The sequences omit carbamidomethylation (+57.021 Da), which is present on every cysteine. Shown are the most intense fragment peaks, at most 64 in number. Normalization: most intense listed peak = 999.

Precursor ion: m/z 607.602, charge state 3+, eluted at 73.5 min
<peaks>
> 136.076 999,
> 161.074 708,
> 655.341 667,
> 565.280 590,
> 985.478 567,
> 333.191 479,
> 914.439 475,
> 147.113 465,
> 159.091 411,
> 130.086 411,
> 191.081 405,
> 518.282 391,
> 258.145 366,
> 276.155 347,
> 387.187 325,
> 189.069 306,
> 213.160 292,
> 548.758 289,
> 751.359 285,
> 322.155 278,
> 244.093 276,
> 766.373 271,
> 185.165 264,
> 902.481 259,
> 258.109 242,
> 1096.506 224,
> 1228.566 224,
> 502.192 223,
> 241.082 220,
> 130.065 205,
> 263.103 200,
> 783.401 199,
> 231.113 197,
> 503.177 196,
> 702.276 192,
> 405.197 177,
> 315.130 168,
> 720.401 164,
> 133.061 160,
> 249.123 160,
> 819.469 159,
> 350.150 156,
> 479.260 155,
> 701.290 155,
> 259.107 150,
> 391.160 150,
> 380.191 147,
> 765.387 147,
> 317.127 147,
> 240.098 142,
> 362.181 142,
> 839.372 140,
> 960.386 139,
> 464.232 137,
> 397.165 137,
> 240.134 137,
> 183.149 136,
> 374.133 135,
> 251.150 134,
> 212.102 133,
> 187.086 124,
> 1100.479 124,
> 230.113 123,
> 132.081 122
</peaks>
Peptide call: GMQEFDQAMQHLEEK (confidence 99%)
Modified residues: none
Intensity explained: 51%
Backbone bonds with an ion: 11 of 14
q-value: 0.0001
Residues the ladder does not order: G1-M2, E4-F5, D6-Q7
Assigned peaks:
  147.113 y1
  276.155 y2
  405.197 y3
  518.282 y4
  655.341 y5
  783.401 y6
  914.439 y7
  985.478 y8
  1228.566 y10
  189.069 b2
  317.127 b3
  130.086 y1-NH3
  258.145 y2-H2O
  387.187 y3-H2O
  765.387 y6-H2O
  766.373 y6-NH3
  1096.506 y9-NH3
  548.758 y9-NH3++
  161.074 a2
  230.113 internal QE-CO
  240.098 internal QE-H2O
  244.093 internal DQ
  251.150 internal HL
  258.109 internal QE
  263.103 internal FD
  315.130 internal DQA
  362.181 internal HLE-H2O
  380.191 internal HLE
  391.160 internal FDQ
  397.165 internal MQH

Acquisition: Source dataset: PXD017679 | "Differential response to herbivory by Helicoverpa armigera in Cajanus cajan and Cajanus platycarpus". The sample comes from Cajanus cajan. Leaf protein extraction, FASP digestion with trypsin, C18 stage-tip cleanup, LC-MS/MS on Q Exactive HF. Experimental condition: material: leaf. The proteins underwent trypsin digestion. Analysis was carried out on Q Exactive HF.